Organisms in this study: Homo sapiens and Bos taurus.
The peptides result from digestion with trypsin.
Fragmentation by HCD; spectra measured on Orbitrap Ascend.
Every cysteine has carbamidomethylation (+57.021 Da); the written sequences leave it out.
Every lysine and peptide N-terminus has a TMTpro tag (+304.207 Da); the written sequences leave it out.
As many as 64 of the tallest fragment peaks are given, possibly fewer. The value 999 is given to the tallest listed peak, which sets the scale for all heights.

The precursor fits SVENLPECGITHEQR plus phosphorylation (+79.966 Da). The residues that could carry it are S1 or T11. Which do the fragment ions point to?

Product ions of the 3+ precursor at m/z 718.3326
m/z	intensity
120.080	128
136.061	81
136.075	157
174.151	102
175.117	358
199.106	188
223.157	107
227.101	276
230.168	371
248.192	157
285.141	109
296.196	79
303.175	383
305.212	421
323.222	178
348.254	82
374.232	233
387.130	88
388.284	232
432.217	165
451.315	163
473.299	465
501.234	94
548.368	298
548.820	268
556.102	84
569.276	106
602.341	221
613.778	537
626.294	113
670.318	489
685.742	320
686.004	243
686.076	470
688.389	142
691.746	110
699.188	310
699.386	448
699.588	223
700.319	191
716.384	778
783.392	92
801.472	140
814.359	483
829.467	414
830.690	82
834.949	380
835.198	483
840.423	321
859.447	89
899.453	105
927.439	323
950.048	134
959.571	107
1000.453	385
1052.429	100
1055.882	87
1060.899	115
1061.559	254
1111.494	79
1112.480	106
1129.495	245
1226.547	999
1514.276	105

The evidence from y10 2+ at 613.778, y5 at 670.318 and y10 at 1226.547 fits S1 and not T11. The site is S1, that is, S[+79.9663]VENLPECGITHEQR.

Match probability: 99%
Labelled peaks: 175.12 is y1 | 199.11 is internal-PE-CO | 227.10 is internal-PE | 285.14 is y4 2+ | 303.18 is y2 | 305.21 is tag ion | 387.13 is internal-PEC | 432.22 is y3 | 473.30 is b2-H3PO4 | 569.28 is y4 | 602.34 is b3-H3PO4 | 613.78 is y10 2+ | 670.32 is y5 | 700.32 is b3 | 716.38 is b4-H3PO4 | 814.36 is b4 | 829.47 is b5-H3PO4 | 840.42 is y7 | 899.45 is a5 | 927.44 is b5 | 1000.45 is y8 | 1111.49 is y9-H2O | 1129.50 is y9 | 1226.55 is y10